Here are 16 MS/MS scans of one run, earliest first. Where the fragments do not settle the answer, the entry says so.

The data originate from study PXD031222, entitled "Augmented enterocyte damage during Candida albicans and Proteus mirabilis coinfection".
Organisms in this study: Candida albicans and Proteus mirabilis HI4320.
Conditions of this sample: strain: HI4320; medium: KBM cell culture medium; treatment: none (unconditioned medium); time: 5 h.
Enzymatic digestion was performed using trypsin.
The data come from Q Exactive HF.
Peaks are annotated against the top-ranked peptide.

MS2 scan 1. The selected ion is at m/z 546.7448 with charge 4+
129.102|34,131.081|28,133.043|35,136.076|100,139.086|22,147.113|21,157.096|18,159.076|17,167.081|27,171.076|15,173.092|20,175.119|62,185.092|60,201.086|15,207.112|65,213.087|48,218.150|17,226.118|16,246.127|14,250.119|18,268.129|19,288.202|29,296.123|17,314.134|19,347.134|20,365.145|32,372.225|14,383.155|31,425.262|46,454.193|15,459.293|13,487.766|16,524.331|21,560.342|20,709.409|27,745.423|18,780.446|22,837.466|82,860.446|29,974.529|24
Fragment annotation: 175.119: y1+ +R | 288.202: y2+ +L | 425.262: y3+ +H | 524.331: y4+ +V | 709.409: y6+ +GQ | 780.446: y7+ +A | 837.466: y8+ +G | 974.529: y9+ +H | 487.766: y9++ | 213.087: b2+ +[Delta:H(2)C(2)]-EG | 314.134: b3+ +T | 296.123: b3-H2O+ | 383.155: b4-H2O+ | 454.193: b5-H2O+ | 185.092: a2+ | 131.081: int(GT-CO) | 159.076: int(GT) | 173.092: int(AE-CO) | 201.086: int(AE) | 133.043: imm. C(cam)
Candidates, best first:
1. [Delta:H(2)C(2)]-EGTSAETC[Carbamidomethyl]STC[Carbamidomethyl]HGAGQVHLR (90%)

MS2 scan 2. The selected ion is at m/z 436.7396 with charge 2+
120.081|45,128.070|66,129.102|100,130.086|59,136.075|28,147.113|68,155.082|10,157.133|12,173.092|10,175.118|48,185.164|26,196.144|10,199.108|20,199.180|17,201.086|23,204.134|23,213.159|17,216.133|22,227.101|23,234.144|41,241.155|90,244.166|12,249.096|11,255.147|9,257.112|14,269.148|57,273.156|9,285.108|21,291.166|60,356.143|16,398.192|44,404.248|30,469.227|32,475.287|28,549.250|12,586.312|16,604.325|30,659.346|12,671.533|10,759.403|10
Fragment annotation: 147.113: y1+ +K | 234.144: y2+ +S | 291.166: y3+ +G | 404.248: y4+ +L | 475.287: y5+ +A | 604.325: y6+ +E | 269.148: b2+ +[Delta:H(2)C(2)]-IE | 398.192: b3+ +E | 469.227: b4+ +A | 129.102: y1-H2O+ | 130.086: y1-NH3+ | 216.133: y2-H2O+ | 273.156: y3-H2O+ | 586.312: y6-H2O+ | 241.155: a2+ | 173.092: int(EA-CO) | 201.086: int(EA)
Candidates, best first:
1. [Delta:H(2)C(2)]-IEEALGSK (90%)

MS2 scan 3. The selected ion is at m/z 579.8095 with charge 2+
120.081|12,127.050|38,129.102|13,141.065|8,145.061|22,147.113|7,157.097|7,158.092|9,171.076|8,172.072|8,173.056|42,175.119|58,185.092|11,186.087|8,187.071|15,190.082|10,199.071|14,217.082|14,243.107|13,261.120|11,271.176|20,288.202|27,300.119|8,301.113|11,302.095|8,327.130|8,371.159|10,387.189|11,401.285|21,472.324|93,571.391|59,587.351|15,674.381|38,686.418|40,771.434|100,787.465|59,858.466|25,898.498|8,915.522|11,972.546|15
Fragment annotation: 175.119: y1+ +R | 288.202: y2+ +I | 401.285: y3+ +I | 472.324: y4+ +A | 571.391: y5+ +V | 686.418: y6+ +D | 787.465: y7+ +T | 915.522: y8+ +Q | 972.546: y9+ +G | 187.071: b2+ +AN[Deamidated] | 158.092: y1-NH3+ | 271.176: y2-NH3+ | 898.498: y8-NH3+ | 145.061: int(N[Deamidated]G-CO) | 173.056: int(N[Deamidated]G) | 186.087: int(GQ) | 199.071: int(TD-H2O) | 217.082: int(TD) | 301.113: int(N[Deamidated]GQ) | 387.189: int(TDVA)
Candidates, best first:
1. AN[Deamidated]GQTDVAIIR (98%)

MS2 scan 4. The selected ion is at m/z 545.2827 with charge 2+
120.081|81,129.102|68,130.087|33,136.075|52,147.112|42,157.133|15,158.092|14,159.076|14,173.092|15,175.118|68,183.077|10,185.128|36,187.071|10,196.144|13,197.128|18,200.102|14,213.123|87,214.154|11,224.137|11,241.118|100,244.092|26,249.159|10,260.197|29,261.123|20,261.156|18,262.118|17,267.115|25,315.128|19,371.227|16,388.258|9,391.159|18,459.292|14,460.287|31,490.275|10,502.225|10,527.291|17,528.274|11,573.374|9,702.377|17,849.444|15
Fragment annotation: 147.112: y1+ +K | 260.197: y2+ +L | 388.258: y3+ +Q | 459.292: y4+ +A | 702.377: y6+ +NE | 849.444: y7+ +F | 241.118: b2+ +[Delta:H(2)C(2)]-VD | 502.225: b4+ +FN | 129.102: y1-H2O+ | 130.087: y1-NH3+ | 371.227: y3-NH3+ | 213.123: a2+ | 200.102: int(AQ) | 244.092: int(NE) | 262.118: int(FN) | 315.128: int(NEA) | 391.159: int(FNE) | 120.081: imm. F
Candidates, best first:
1. [Delta:H(2)C(2)]-VDFNEAQLK (90%)

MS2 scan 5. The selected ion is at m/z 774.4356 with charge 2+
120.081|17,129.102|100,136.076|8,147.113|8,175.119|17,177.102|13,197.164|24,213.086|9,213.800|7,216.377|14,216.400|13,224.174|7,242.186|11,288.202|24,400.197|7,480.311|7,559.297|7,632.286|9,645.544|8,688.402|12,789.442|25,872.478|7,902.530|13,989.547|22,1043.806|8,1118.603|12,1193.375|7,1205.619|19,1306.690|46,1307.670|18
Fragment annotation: 175.119: y1+ +R | 288.202: y2+ +L | 688.402: y6+ | 789.442: y7+ +T | 902.530: y8+ +L | 989.547: y9+ +S | 1118.603: y10+ +E | 1205.619: y11+ +S | 1306.690: y12+ +T | 242.186: b2+ +KI | 224.174: b2-H2O+
Candidates, best first:
1. KITSESLTGLTELR (99%)

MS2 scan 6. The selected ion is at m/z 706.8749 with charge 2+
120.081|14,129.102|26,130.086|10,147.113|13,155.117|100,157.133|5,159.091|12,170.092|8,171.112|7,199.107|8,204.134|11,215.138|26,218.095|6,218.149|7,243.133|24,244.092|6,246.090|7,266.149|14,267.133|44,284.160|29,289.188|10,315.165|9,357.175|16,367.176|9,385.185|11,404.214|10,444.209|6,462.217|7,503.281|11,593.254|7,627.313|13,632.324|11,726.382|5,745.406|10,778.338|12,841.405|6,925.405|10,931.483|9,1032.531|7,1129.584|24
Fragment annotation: 147.113: y1+ +K | 218.149: y2+ +A | 289.188: y3+ +A | 404.214: y4+ +D | 503.281: y5+ +V | 632.324: y6+ +E | 745.406: y7+ +L | 931.483: y8+ +W | 1032.531: y9+ +T | 1129.584: y10+ +P | 284.160: b2+ +[Delta:H(2)C(2)]-EK | 129.102: y1-H2O+ | 130.086: y1-NH3+ | 266.149: b2-H2O+ | 267.133: b2-NH3+ | 357.175: int(VDAA) | 367.176: int(PTW-H2O) | 385.185: int(PTW) | 627.313: int(PTWLE) | 726.382: int(PTWLEV) | 159.091: imm. W
Candidates, best first:
1. [Delta:H(2)C(2)]-EKPTWLEVDAAK (85%)

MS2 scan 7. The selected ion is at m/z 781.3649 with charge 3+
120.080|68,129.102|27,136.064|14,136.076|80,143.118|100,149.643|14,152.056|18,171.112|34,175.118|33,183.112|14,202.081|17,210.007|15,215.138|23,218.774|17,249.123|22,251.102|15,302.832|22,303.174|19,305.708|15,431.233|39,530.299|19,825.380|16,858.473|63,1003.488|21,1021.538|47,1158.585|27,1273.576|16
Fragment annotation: 175.118: y1+ +R | 303.174: y2+ +Q | 431.233: y3+ +Q | 530.299: y4+ +V | 858.473: y7+ +SQL | 1021.538: y8+ +Y | 1158.585: y9+ +H | 171.112: b2+ +AV | 143.118: a2+ | 202.081: int(NS) | 251.102: int(YS) | 136.076: imm. Y
Candidates, best first:
1. AVNSGDYADYQHYSQLVQQR (90%)

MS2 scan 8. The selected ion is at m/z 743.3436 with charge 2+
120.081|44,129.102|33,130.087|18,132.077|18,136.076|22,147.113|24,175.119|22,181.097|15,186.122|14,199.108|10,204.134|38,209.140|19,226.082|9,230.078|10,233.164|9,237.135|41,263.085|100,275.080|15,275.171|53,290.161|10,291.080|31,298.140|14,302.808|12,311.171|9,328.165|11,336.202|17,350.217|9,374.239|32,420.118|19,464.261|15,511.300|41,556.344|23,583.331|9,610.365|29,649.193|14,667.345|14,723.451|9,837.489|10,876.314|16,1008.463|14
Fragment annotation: 147.113: y1+ +K | 204.134: y2+ +G | 275.171: y3+ +A | 374.239: y4+ +V | 511.300: y5+ +H | 610.365: y6+ +V | 723.451: y7+ +I | 837.489: y8+ +N | 291.080: b2+ +C[Pyro-carbamidomethyl]F | 420.118: b3+ +E | 649.193: b5+ +ND | 876.314: b7+ +NI | 129.102: y1-H2O+ | 130.087: y1-NH3+ | 186.122: y2-H2O+ | 263.085: a2+ | 209.140: int(VH-CO) | 230.078: int(ND) | 237.135: int(VH) | 336.202: int(VHV) | 350.217: int(IVH) | 464.261: int(NIVH) | 120.081: imm. F
Candidates, best first:
1. C[Pyro-carbamidomethyl]FENDNIVHVAGK (75%)

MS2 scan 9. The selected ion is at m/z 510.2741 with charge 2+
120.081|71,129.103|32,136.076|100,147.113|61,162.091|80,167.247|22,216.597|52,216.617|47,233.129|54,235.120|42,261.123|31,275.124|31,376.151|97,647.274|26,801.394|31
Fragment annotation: 147.113: y1+ +K | 261.123: b2+ +[Delta:H(2)C(2)]-YA | 376.151: b3+ +D | 647.274: b6+ +VGD | 129.103: y1-H2O+ | 162.091: a1+ | 233.129: a2+ | 136.076: imm. Y
Candidates, best first:
1. [Delta:H(2)C(2)]-YADVGDIIK (90%)

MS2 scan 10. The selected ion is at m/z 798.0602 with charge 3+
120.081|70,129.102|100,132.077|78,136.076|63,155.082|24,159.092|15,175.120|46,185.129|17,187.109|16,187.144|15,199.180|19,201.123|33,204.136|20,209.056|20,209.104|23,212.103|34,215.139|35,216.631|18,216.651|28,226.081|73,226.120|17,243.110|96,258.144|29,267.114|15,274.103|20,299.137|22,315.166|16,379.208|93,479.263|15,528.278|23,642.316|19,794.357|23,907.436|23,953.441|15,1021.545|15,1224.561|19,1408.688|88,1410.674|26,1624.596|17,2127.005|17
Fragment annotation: 175.120: y1+ +R | 379.208: y3+ +GF | 794.357: y6+ +NWD | 907.436: y7+ +I | 1408.688: y11+ | 243.110: b2+ +NQ | 226.081: b2-NH3+ | 212.103: int(PN) | 226.120: int(PQ) | 299.137: int(PNS) | 528.278: int(PNSTK) | 120.081: imm. F | 136.076: imm. Y | 159.092: imm. W
Candidates, best first:
1. NQVDPNSTKPQYLINWDGFR (90%)

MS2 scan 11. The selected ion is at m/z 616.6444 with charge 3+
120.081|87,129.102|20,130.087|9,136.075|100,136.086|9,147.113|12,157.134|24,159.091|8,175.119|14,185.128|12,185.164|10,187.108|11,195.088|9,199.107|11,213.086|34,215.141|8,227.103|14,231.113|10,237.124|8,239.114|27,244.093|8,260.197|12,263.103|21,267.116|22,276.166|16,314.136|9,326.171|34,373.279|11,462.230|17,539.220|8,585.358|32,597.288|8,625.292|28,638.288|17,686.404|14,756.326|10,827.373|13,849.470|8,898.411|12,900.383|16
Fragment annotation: 147.113: y1+ +K | 260.197: y2+ +L | 373.279: y3+ +I | 585.358: y5+ +PD | 686.404: y6+ +T | 849.470: y7+ +Y | 239.114: b2+ +TH | 539.220: b5+ +N[Deamidated]QG | 638.288: b6+ +V | 900.383: b8+ +FD | 129.102: y1-H2O+ | 130.087: y1-NH3+ | 199.107: int(TP) | 213.086: int(PD) | 244.093: int(N[Deamidated]Q) | 263.103: int(FD) | 314.136: int(TPD) | 326.171: int(PDI) | 120.081: imm. F | 136.075: imm. Y
Candidates, best first:
1. THN[Deamidated]QGVFDVYTPDILK (90%)
2. THNQ[Deamidated]GVFDVYTPDILK (5%)
Same sequence; the site is what is uncertain.

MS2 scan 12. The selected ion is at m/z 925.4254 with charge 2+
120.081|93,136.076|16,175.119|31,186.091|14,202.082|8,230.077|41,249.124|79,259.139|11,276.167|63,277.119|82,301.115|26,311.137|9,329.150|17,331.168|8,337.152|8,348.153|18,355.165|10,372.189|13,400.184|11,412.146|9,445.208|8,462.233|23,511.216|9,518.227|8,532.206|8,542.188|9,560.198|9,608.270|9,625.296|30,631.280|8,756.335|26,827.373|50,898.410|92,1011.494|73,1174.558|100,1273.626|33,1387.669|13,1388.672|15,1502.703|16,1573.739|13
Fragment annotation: 175.119: y1+ +R | 276.167: y2+ +T | 462.233: y4+ +GE | 625.296: y5+ +Y | 756.335: y6+ +M | 827.373: y7+ +A | 898.410: y8+ +A | 1011.494: y9+ +L | 1174.558: y10+ +Y | 1273.626: y11+ +V | 1387.669: y12+ +N | 1502.703: y13+ +N[Deamidated] | 1573.739: y14+ +A | 277.119: b2+ +FE | 348.153: b3+ +A | 259.139: y2-NH3+ | 445.208: y4-NH3+ | 608.270: y5-NH3+ | 560.198: b5-NH3+ | 249.124: a2+ | 202.082: int(N[Deamidated]N-CO) | 230.077: int(N[Deamidated]N) | 301.115: int(AN[Deamidated]N) | 400.184: int(AN[Deamidated]NV) | 120.081: imm. F | 136.076: imm. Y | 1388.672: y12+ iso1
Candidates, best first:
1. FEAN[Deamidated]NVYLAAMYGETR (80%)
2. FEANN[Deamidated]VYLAAMYGETR (20%)
Same sequence; the site is what is uncertain.

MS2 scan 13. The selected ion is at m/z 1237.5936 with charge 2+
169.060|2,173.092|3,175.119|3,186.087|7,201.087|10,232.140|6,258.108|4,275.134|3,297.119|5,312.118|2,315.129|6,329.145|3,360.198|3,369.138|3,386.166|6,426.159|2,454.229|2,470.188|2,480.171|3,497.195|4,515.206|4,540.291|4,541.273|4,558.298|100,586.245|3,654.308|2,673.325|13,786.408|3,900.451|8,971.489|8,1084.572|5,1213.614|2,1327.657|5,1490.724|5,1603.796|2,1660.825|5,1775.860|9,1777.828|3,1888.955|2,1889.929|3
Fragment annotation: 175.119: y1+ +R | 232.140: y2+ +G | 360.198: y3+ +Q | 558.298: y5+ +PT | 673.325: y6+ +D | 786.408: y7+ +I | 900.451: y8+ +N | 971.489: y9+ +A | 1084.572: y10+ +L | 1213.614: y11+ +E | 1327.657: y12+ +N | 1490.724: y13+ +Y | 1603.796: y14+ +L | 1660.825: y15+ +G | 1775.860: y16+ +N[Deamidated] | 201.087: b2+ +AE | 258.108: b3+ +G | 386.166: b4+ +Q | 515.206: b5+ +E | 586.245: b6+ +A | 540.291: y5-H2O+ | 541.273: y5-NH3+ | 369.138: b4-NH3+ | 497.195: b5-H2O+ | 173.092: a2+ | 186.087: int(GQ) | 297.119: int(EGQ-H2O) | 315.129: int(EGQ) | 329.145: int(QEA)
Candidates, best first:
1. AEGQEALN[Deamidated]GLYNELANIDPTQGR (99%)

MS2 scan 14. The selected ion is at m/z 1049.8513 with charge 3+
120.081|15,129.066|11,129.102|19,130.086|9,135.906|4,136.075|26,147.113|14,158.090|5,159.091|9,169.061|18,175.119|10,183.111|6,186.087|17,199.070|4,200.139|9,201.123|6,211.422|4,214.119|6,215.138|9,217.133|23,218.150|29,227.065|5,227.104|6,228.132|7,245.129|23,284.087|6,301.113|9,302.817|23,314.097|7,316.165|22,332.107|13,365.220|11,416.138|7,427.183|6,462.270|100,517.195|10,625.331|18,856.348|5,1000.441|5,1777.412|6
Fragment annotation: 147.113: y1+ +K | 218.150: y2+ +A | 365.220: y3+ +F | 183.111: y3++ | 462.270: y4+ +P | 625.331: y5+ +Y | 186.087: b2+ +GQ | 301.113: b3+ +D | 416.138: b4+ +D | 517.195: b5+ +T | 129.102: y1-H2O+ | 130.086: y1-NH3+ | 200.139: y2-H2O+ | 201.123: y2-NH3+ | 169.061: b2-NH3+ | 284.087: b3-NH3+ | 158.090: a2+ | 214.119: int(VN) | 215.138: int(TI) | 217.133: int(PF-CO) | 228.132: int(NL) | 245.129: int(PF) | 314.097: int(DDT-H2O) | 316.165: int(PFA) | 332.107: int(DDT) | 120.081: imm. F | 136.075: imm. Y
Candidates, best first:
1. GQDDTIMEEHDIRPIDMVVVNLYPFAK at M+2 (90%)

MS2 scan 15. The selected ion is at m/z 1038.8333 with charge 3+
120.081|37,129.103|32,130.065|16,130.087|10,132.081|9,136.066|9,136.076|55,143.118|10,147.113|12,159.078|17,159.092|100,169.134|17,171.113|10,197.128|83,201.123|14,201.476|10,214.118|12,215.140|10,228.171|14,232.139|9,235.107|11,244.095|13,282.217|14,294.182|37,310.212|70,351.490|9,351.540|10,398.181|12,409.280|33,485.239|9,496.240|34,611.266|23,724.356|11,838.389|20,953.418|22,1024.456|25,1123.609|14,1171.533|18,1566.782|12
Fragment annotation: 147.113: y1+ +K | 294.182: y2+ +F | 496.240: y4+ +SD | 611.266: y5+ +D | 724.356: y6+ +L | 838.389: y7+ +N | 953.418: y8+ +D | 1024.456: y9+ +A | 1171.533: y10+ +F | 197.128: b2+ +[Delta:H(2)C(2)]-LG | 310.212: b3+ +I | 409.280: b4+ +V | 129.103: y1-H2O+ | 130.087: y1-NH3+ | 169.134: a2+ | 282.217: a3+ | 143.118: int(GI-CO) | 159.078: int(GT) | 171.113: int(GI) | 228.171: int(VK) | 235.107: int(YA) | 244.095: int(NE) | 398.181: int(PWN) | 120.081: imm. F | 136.076: imm. Y | 159.092: imm. W
Candidates, best first:
1. [Delta:H(2)C(2)]-LGIVKPWNSTWYAGTNEFADNLDSDFK (40%)

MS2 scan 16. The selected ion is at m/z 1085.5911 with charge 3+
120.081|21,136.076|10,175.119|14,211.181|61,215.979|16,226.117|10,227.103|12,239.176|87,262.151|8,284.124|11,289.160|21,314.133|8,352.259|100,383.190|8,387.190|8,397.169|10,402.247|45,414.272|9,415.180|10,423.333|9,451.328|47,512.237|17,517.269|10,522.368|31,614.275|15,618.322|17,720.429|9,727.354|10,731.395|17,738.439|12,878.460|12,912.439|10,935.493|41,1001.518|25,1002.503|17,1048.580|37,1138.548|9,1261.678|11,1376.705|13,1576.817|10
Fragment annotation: 175.119: y1+ +R | 289.160: y3+ +GG | 402.247: y4+ +L | 517.269: y5+ +D | 618.322: y6+ +T | 731.395: y7+ +I | 878.460: y8+ +F | 935.493: y9+ +G | 1048.580: y10+ +L | 1261.678: y12+ +NV | 1376.705: y13+ +D | 1576.817: y15+ +SL | 239.176: b2+ +[Delta:H(2)C(2)]-VI | 352.259: b3+ +L | 451.328: b4+ +V | 522.368: b5+ +A | 738.439: b7+ +TD | 720.429: b7-H2O+ | 211.181: a2+ | 423.333: a4+ | 314.133: int(PSE) | 415.180: int(TPSE) | 614.275: int(PSETAQ) | 120.081: imm. F
Candidates, best first:
1. [Delta:H(2)C(2)]-VILVATDLTPSETAQLSLDNVLGFITDLGGR (90%)